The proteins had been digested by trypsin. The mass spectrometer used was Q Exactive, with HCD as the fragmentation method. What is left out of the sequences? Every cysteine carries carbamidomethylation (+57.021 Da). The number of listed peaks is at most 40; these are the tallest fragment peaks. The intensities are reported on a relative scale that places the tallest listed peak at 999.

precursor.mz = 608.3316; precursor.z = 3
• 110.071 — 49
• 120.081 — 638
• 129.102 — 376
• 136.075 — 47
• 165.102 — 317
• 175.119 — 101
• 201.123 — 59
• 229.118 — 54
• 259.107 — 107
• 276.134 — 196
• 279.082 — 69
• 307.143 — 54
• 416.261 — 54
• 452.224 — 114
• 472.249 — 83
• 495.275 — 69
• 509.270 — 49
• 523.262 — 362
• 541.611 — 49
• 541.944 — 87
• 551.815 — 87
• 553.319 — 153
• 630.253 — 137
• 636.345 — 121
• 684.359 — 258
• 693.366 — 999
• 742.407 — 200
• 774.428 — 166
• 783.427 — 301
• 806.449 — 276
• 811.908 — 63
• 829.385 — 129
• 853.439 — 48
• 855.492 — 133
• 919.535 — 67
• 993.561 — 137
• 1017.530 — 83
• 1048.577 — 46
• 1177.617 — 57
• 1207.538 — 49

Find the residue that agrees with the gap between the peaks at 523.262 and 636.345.
For a gap of 113.083, the match is leucine or isoleucine (L/I), with residue mass 113.084.

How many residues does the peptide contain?
Residues: 16.

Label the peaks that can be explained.
120.081 immonium F; 136.075 immonium Y; 175.119 y1; 259.107 b2-NH3; 276.134 b2; 452.224 y3; 509.270 b9++; 523.262 y4; 636.345 y5; 693.366 y6; 774.428 y14++; 806.449 y7; 919.535 y8; 1017.530 b9; 1048.577 y9; 1177.617 y10

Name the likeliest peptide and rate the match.
FQGGKKEELIGIAYNR
Reliability: 0.99
Other contenders: none in contention
Apparently also in the isolation window: KAPGVM[Oxidation]DNPLVMHQLR [z=3] - 416.261 y3; 553.319 y4; 684.359 y5; 783.427 y6; 829.385 b8; 993.561 y8